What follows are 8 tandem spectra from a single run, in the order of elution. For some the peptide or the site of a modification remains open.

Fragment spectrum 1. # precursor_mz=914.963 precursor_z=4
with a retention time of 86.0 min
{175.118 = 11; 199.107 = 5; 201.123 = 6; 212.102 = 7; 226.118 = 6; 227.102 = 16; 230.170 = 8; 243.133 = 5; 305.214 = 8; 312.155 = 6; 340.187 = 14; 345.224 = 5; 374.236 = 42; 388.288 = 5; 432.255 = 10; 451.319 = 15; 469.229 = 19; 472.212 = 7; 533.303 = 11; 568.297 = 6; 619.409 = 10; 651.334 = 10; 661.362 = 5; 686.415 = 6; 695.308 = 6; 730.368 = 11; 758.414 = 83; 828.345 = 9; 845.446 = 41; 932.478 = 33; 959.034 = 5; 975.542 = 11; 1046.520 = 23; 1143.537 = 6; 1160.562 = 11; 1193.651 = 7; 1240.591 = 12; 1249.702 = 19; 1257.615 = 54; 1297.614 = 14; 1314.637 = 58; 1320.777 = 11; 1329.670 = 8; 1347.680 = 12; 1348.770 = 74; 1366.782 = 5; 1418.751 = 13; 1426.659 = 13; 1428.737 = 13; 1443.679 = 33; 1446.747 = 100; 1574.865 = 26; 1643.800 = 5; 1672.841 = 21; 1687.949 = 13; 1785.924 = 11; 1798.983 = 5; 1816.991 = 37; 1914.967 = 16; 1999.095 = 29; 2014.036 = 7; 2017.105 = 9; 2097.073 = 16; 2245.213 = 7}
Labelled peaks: 1446.747 is b8 | 758.414 is y7 | 1348.770 is b8-H3PO4 | 1314.637 is y13 | 1257.615 is y12 | 845.446 is y8 | 1816.991 is b12-H3PO4 | 932.478 is y9 | 1443.679 is y14 | 1574.865 is b10-H3PO4 | 1046.520 is y10 | 1672.841 is b10 | 469.229 is int PEIE | 1249.702 is b7-H3PO4 | 227.102 is int PE | 2097.073 is b14-H2O | 1914.967 is b12 | 1297.614 is y13-NH3 | 340.187 is int PEI | 1687.949 is b11-H3PO4 | 1418.751 is a8 | 1428.737 is b8-H2O | 1426.659 is y14-NH3 | 1347.680 is b7 | 1240.591 is y12-NH3 | 533.303 is y5 | 1160.562 is y11 | 1785.924 is b11 | 730.368 is b5-H3PO4 | 175.118 is y1 | 619.409 is int SK(+304.21)V | 432.255 is y4 | 2017.105 is b14-H3PO4 | 828.345 is b5 | 305.214 is tag ion | 1329.670 is b7-H2O | 212.102 is int PN | 2014.036 is b13 | 2245.213 is b16-H3PO4 | 472.212 is b1 | 201.123 is int VT | 568.297 is int PEIEV | 1143.537 is y11-NH3 | 695.308 is b4-H2O | 226.118 is int PQ | 661.362 is y6 | 345.224 is y3 | 243.133 is int EI | 1643.800 is y16 | 199.107 is int PE-CO
Candidates, best first:
* (+304.21)-S(+79.97)PGSN(+0.98)SK(+304.21)VPEIEVTVEGPNNSSPQTSAVR 90%
Modified residues: a TMTpro tag on the N-terminus, phosphorylation on S1, deamidation on N5 and a TMTpro tag on K7
Molecular formula: C139[13C]14H253N38[15N]4O58P
Bond coverage: 21 of 28

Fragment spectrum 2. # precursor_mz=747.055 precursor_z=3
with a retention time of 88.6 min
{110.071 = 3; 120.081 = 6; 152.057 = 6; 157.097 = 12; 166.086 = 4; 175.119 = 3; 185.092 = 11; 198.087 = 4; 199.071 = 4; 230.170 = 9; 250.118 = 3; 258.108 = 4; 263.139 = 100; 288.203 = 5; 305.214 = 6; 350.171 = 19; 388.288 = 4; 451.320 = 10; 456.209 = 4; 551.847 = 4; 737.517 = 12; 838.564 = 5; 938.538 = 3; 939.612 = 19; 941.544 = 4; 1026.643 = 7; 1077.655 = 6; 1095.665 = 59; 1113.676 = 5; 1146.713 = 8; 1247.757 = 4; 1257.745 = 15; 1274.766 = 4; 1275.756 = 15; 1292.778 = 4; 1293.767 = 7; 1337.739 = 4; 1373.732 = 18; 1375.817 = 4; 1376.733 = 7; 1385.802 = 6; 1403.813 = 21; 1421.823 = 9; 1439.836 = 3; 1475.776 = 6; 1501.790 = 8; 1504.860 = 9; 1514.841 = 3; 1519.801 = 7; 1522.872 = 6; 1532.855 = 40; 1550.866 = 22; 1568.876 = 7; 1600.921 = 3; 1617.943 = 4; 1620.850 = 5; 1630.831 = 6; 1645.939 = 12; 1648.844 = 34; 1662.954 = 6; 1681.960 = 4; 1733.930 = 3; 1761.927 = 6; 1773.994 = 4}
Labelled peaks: 263.139 is y2 | 1095.665 is b5-H3PO4 | 1648.844 is b9 | 1550.866 is b9-H3PO4 | 939.612 is b3 | 350.171 is y3 | 1373.732 is b7-H2O | 157.097 is int SP-CO | 737.517 is b1 | 185.092 is int SP | 1421.823 is b8-H3PO4 | 1501.790 is b8-H2O | 1026.643 is b4 | 1293.767 is b7-H3PO4 | 1519.801 is b8 | 1630.831 is b9-H2O | 1761.927 is b10 | 305.214 is tag ion | 120.081 is imm. F | 1620.850 is a9 | 838.564 is b2 | 166.086 is y1 | 456.209 is int PTQE | 258.108 is int QE | 1733.930 is a10
Candidates, best first:
* (+304.21)-K(+304.21)TTSS(+79.97)PTQELQSPF 75%
* (+304.21)-K(+304.21)TTSSPT(+79.97)QELQSPF 20%

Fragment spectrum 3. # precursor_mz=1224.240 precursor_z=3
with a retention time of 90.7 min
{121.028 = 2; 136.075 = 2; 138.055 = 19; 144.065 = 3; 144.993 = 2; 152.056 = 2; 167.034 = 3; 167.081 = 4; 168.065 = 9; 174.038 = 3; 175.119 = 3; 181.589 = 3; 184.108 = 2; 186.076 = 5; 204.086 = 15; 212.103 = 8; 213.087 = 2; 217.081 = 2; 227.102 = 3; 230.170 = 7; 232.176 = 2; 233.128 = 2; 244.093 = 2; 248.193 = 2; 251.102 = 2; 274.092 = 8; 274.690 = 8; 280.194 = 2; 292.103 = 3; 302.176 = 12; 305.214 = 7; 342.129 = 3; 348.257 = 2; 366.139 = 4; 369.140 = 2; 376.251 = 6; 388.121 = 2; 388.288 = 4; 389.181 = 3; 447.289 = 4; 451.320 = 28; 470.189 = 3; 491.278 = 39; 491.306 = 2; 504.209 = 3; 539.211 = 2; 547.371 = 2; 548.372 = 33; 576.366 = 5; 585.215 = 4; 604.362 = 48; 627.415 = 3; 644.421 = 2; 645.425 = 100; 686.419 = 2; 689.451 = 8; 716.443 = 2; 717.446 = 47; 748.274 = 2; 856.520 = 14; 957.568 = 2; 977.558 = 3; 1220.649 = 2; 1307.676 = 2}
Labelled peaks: 645.425 is y3 | 604.362 is b3 | 717.446 is b4 | 491.278 is b2 | 548.372 is y2 | 451.320 is y1 | 856.520 is y5 | 689.451 is a4 | 212.103 is int PN | 274.690 is y2++ | 305.214 is tag ion | 376.251 is b1 | 576.366 is a3 | 585.215 is int PEDQD | 504.209 is int PYQD | 627.415 is y3-H2O | 227.102 is int PE | 342.129 is int PED | 389.181 is int PYQ | 470.189 is int PEDQ | 977.558 is b6 | 184.108 is int PN-CO | 244.093 is int QD | 348.257 is a1 | 136.075 is imm. Y | 957.568 is y6 | 1220.649 is b8 | 1307.676 is b9 | 251.102 is int YS | 748.274 is int PEDQDY
Candidates, best first:
* (+304.21)-ADLIPYQDSPEDQDYSSTSS(+79.97)ETPNPPK(+304.21) as its M+1 isotope 20%
* (+304.21)-ADLIPYQDSPEDQDYSSTS(+79.97)SETPNPPK(+304.21) as its M+1 isotope 15%
* (+304.21)-ADLIPYQDSPEDQDYSS(+79.97)TSSETPNPPK(+304.21) as its M+1 isotope 15%
* (+304.21)-ADLIPYQDSPEDQDYS(+79.97)STSSETPNPPK(+304.21) as its M+1 isotope 15%

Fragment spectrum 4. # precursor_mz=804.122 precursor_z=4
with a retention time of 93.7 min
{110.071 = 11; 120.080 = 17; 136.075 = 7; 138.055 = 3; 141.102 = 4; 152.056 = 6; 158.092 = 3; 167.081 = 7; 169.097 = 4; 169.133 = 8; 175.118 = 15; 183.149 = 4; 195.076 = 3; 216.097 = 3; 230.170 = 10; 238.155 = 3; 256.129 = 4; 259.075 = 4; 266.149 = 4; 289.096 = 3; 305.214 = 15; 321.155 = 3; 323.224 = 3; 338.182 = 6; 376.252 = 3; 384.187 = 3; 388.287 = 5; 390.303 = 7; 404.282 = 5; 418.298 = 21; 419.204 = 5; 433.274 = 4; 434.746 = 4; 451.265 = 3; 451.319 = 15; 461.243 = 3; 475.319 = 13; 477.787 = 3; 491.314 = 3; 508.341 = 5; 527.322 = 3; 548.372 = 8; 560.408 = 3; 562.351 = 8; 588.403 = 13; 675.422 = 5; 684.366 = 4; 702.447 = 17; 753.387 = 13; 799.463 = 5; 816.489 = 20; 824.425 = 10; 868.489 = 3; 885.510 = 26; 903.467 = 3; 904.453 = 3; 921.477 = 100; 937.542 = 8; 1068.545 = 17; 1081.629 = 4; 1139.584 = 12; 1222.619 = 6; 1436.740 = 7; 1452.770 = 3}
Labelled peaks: 921.477 is y8 | 885.510 is b6-H3PO4 | 418.298 is b1 | 816.489 is b5 | 702.447 is b4 | 1068.545 is y9 | 120.080 is imm. F | 305.214 is tag ion | 175.118 is y1 | 475.319 is b2 | 588.403 is b3 | 753.387 is y6 | 1139.584 is y10 | 824.425 is y7 | 136.075 is imm. Y | 390.303 is a1 | 1222.619 is y11-CH4SO | 338.182 is y2 | 799.463 is b5-NH3 | 1081.629 is b8-H3PO4 | 256.129 is int PAS | 141.102 is int PA-CO | 169.097 is int PA | 560.408 is a3 | 451.265 is y3 | 903.467 is y8-H2O | 461.243 is y8++ | 216.097 is int SQ | 384.187 is int PASQ | 289.096 is int C(+57.02)Q | 158.092 is y1-NH3 | 321.155 is y2-NH3 | 904.453 is y8-NH3
Candidates, best first:
* (+304.21)-IGLNNS(+79.97)PVN(+0.98)GNSSC(+57.02)QM(+15.99)AFPASQSLYR 70%
* (+304.21)-IGLNNS(+79.97)PVNGN(+0.98)SSC(+57.02)QM(+15.99)AFPASQSLYR 20%

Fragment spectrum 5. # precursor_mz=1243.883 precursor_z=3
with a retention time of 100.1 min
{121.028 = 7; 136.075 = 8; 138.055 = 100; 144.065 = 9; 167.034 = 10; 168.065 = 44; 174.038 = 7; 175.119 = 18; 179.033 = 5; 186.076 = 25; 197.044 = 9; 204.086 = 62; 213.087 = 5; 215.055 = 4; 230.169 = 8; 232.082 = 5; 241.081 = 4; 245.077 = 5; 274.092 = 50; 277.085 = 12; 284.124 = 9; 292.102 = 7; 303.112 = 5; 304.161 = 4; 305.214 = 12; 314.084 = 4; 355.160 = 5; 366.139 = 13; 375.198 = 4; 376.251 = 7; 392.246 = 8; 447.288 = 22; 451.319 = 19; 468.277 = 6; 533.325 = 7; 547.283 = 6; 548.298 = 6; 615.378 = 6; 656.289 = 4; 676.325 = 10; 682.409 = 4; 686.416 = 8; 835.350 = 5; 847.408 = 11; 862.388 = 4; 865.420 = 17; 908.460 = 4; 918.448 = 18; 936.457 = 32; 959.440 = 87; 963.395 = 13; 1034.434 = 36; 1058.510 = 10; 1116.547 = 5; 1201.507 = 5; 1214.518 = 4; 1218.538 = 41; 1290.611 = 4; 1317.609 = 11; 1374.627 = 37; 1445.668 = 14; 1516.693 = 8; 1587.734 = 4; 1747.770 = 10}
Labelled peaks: 959.440 is y9 | 1218.538 is y11 | 1374.627 is y13 | 1034.434 is b7 | 936.457 is b7-H3PO4 | 175.119 is y1 | 865.420 is b6-H3PO4 | 1445.668 is y14 | 963.395 is b6 | 305.214 is tag ion | 277.085 is int M(+15.99)E | 1317.609 is y12 | 1058.510 is y10 | 676.325 is y6 | 1747.770 is y17 | 284.124 is int DAP | 392.246 is b1 | 1516.693 is y15 | 547.283 is y5 | 548.298 is b3-H3PO4 | 1201.507 is y11-NH3 | 303.112 is int AC(+57.02)A | 375.198 is y3 | 1214.518 is b9-H2O | 862.388 is y8 | 304.161 is y2
Candidates, best first:
* (+304.21)-SSS(+79.97)TTDAPTSSSVM(+15.99)EIAC(+57.02)AAGVC(+57.02)VPGEEATAER as its M+1 isotope 35%
* (+304.21)-SS(+79.97)STTDAPTSSSVM(+15.99)EIAC(+57.02)AAGVC(+57.02)VPGEEATAER as its M+1 isotope 35%
* (+304.21)-SSST(+79.97)TDAPTSSSVM(+15.99)EIAC(+57.02)AAGVC(+57.02)VPGEEATAER as its M+1 isotope 10%
* (+304.21)-SSSTT(+79.97)DAPTSSSVM(+15.99)EIAC(+57.02)AAGVC(+57.02)VPGEEATAER as its M+1 isotope 10%

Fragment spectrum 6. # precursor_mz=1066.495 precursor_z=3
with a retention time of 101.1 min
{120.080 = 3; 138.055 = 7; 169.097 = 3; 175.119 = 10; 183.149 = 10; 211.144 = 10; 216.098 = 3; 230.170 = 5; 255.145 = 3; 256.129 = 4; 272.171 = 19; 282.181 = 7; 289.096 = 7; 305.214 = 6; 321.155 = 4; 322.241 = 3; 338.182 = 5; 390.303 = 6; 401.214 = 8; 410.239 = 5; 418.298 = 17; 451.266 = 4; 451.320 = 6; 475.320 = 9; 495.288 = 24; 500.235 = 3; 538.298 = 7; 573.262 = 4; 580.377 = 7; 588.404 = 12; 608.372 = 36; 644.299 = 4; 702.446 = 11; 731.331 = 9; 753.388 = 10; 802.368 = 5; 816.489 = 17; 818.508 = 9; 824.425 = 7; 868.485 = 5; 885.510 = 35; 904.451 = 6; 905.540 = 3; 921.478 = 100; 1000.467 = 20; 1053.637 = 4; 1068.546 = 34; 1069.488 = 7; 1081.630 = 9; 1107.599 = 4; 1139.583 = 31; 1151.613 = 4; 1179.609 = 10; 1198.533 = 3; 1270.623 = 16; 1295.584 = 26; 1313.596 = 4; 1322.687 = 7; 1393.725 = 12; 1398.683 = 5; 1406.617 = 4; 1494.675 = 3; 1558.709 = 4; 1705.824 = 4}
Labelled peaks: 921.478 is y8 | 885.510 is b6-H3PO4 | 1068.546 is y9 | 1139.583 is y10 | 418.298 is b1 | 816.489 is b5 | 1270.623 is y11 | 588.404 is b3 | 702.446 is b4 | 175.119 is y1 | 1179.609 is b8 | 753.388 is y6 | 475.320 is b2 | 1081.630 is b8-H3PO4 | 538.298 is y4 | 824.425 is y7 | 289.096 is int C(+57.02)Q | 390.303 is a1 | 305.214 is tag ion | 904.451 is y8-NH3 | 1398.683 is y12 | 338.182 is y2 | 1151.613 is a8 | 1558.709 is y13 | 256.129 is int PAS | 321.155 is y2-NH3 | 451.266 is y3 | 216.098 is int SQ | 120.080 is imm. F | 169.097 is int PA
Candidates, best first:
* (+304.21)-IGLNNS(+79.97)PVN(+0.98)GNSSC(+57.02)QMAFPASQSLYR 65%
* (+304.21)-IGLNNS(+79.97)PVNGN(+0.98)SSC(+57.02)QMAFPASQSLYR 20%

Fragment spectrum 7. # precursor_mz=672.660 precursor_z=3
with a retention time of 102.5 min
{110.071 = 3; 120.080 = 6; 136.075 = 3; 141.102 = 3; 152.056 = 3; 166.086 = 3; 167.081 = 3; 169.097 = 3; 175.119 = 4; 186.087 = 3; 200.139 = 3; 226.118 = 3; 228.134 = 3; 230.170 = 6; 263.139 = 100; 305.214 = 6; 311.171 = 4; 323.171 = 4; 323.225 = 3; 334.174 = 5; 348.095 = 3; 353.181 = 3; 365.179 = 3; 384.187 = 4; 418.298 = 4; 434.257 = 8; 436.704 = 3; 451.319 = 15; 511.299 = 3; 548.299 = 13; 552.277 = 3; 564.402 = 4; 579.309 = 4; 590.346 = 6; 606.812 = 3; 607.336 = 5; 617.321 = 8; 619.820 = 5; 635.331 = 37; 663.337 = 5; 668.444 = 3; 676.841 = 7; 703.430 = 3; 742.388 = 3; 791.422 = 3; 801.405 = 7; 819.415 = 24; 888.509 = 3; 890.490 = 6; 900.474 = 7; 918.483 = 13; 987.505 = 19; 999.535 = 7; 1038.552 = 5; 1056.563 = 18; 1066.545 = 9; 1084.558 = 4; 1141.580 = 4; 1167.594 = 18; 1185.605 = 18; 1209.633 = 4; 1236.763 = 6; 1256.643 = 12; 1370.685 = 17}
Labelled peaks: 263.139 is y2 | 635.331 is b3 | 819.415 is b5 | 987.505 is b7-H3PO4 | 1185.605 is b9-H3PO4 | 1370.685 is b11-H3PO4 | 918.483 is b6 | 548.299 is b2 | 1256.643 is b10-H3PO4 | 434.257 is b1 | 617.321 is b3-H2O | 801.405 is b5-H2O | 900.474 is b6-H2O | 890.490 is a6 | 120.080 is imm. F | 305.214 is tag ion | 607.336 is a3 | 334.174 is y3 | 384.187 is int PTAN | 1084.558 is b8-H3PO4 | 169.097 is int AP | 186.087 is int AN | 166.086 is y1 | 791.422 is a5 | 200.139 is int NI-CO | 141.102 is int AP-CO | 228.134 is int NI
Candidates, best first:
* (+304.21)-ENSPSVS(+79.97)PTANITAPF 85%
* (+304.21)-ENSPSVSPTANIT(+79.97)APF 10%
Modified residues: a TMTpro tag on the N-terminus and phosphorylation on S7
Molecular formula: C79[13C]7H136N19[15N]2O32P
Bond coverage: 8 of 15
Peptide ends: one end was not made by the enzyme

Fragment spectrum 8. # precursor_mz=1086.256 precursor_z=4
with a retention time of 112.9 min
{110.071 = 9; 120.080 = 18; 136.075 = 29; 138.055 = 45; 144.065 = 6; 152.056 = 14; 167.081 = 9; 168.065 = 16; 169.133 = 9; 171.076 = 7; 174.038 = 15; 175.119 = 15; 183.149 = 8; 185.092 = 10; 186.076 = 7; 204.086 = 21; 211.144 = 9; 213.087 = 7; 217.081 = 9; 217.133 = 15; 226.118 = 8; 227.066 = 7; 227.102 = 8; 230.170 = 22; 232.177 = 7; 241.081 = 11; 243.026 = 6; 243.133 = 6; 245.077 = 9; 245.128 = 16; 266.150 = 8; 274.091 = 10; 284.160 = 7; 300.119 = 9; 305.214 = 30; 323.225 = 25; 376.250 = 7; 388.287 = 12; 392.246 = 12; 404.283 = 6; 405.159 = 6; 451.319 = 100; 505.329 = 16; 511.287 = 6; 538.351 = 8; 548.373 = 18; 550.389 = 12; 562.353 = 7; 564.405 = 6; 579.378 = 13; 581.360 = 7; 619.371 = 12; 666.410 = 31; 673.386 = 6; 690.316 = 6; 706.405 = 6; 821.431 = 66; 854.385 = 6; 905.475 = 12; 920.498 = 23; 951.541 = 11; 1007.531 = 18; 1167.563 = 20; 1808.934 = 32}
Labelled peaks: 451.319 is y1 | 821.431 is b5 | 666.410 is y3 | 305.214 is tag ion | 136.075 is imm. Y | 920.498 is b6 | 1167.563 is b8 | 1007.531 is b7 | 120.080 is imm. F | 505.329 is b2 | 579.378 is y2 | 392.246 is b1 | 619.371 is b3 | 266.150 is int PSV-H2O | 284.160 is int PSV | 562.353 is y2-NH3 | 405.159 is int C(+57.02)PF | 706.405 is b4
Candidates, best first:
* (+304.21)-SLNSDVSC(+57.02)PFLESDLAYSDDDT(+79.97)PSVYENGLSQK(+304.21) as its M+1 isotope 25%
* (+304.21)-SLNSDVSC(+57.02)PFLES(+79.97)DLAYSDDDTPSVYEN(+0.98)GLSQK(+304.21) 15%
* (+304.21)-SLNSDVSC(+57.02)PFLESDLAYSDDDTPSVY(+79.97)ENGLSQK(+304.21) as its M+1 isotope 10%
* (+304.21)-SLNSDVSC(+57.02)PFLES(+79.97)DLAYSDDDTPSVYENGLSQK(+304.21) as its M+1 isotope 10%

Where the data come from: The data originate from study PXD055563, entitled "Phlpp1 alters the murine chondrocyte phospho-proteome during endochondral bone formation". Sample source (organism): Mus musculus. The peptides result from digestion with trypsin. Spectra were acquired on Orbitrap Fusion Lumos.